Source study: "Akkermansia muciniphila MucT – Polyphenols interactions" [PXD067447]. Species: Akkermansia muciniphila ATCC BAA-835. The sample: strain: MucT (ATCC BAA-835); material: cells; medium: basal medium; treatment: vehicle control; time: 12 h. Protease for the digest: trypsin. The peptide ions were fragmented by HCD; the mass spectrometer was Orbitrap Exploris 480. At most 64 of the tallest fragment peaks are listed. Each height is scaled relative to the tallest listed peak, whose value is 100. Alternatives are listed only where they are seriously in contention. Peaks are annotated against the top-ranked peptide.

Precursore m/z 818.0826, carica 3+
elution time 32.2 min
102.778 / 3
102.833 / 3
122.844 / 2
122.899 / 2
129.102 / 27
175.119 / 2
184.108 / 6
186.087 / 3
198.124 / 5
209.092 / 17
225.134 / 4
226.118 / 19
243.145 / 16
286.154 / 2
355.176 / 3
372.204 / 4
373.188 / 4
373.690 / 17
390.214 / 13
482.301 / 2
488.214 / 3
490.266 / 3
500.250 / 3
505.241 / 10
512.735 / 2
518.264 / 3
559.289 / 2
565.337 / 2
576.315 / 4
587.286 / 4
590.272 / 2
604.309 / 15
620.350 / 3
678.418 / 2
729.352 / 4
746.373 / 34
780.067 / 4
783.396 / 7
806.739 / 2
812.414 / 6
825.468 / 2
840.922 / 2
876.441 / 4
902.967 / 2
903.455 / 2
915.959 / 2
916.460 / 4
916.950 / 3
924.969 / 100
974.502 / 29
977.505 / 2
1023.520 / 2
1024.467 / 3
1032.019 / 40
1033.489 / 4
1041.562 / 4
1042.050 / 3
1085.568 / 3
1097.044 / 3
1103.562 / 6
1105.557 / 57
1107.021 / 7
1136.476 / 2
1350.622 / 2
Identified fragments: 175.119 is y1 +R | 746.373 is y6 | 373.690 is y6^2 | 1024.467 is y8 +YD | 512.735 is y8^2 | 840.922 is y14^2 | 876.441 is y15^2 +A | 924.969 is y16^2 +P | 974.502 is y17^2 +V | 1032.019 is y18^2 +D | 1105.557 is y19^2 +F | 780.067 is y20^3 +K | 243.145 is b2 +NK | 390.214 is b3 +F | 505.241 is b4 +D | 604.309 is b5 +V | 729.352 is y6-NH3 | 1136.476 is y9-NH3 | 1350.622 is y11-NH3 | 915.959 is y16-H2O^2 | 916.460 is y16-NH3^2 | 1097.044 is y19-NH3^2 | 225.134 is b2-H2O | 226.118 is b2-NH3 | 372.204 is b3-H2O | 373.188 is b3-NH3 | 488.214 is b4-NH3 | 587.286 is b5-NH3 | 576.315 is a5 | 812.414 is precursor-NH3^3 | 490.266 is internal KFDV
Match: NKFDVPATVLTIEYDPNRTCR
Posterior probability: 90%
Mods: none
Calculated mass: 2451.2216 Da
Cleavages seen: 10 of 20
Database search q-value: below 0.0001
Precursor neutral mass: 2451.226 Da